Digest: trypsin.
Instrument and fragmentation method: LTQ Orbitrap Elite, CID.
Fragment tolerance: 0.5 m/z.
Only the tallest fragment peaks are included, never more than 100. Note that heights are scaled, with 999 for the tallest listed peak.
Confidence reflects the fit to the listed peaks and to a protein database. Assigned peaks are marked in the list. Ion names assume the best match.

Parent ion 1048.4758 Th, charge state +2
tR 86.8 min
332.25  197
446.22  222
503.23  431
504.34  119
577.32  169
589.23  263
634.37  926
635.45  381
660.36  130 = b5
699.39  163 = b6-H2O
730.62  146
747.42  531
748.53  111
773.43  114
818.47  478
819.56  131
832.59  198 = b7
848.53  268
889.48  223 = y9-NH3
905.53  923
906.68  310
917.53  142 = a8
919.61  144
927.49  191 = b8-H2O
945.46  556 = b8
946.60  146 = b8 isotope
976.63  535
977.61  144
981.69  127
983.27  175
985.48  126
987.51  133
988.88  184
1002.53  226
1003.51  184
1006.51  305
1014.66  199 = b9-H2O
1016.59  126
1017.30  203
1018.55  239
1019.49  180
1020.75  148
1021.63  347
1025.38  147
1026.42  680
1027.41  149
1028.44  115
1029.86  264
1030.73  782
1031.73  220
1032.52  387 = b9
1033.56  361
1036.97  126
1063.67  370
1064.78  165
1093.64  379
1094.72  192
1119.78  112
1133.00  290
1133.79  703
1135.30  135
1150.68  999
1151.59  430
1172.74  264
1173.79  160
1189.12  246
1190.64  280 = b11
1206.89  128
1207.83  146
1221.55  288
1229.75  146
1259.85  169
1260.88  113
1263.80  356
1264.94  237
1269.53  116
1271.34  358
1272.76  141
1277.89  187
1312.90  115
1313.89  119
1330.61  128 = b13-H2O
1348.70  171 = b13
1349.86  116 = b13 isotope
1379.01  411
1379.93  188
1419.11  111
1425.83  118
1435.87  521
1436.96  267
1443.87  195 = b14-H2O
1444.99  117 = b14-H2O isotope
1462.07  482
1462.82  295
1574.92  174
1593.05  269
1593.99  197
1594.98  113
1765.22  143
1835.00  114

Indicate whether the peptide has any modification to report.
Yes, the following: oxidation on M15.

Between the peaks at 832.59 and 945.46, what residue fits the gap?
Spacing 112.87 -> leucine or isoleucine (L/I), residue mass 113.08.

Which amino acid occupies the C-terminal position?
Valine, V.

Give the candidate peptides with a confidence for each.
YFDSFGDLSSASAIM(+15.99)GNAKV
P(correct): 90%
Next best: none in contention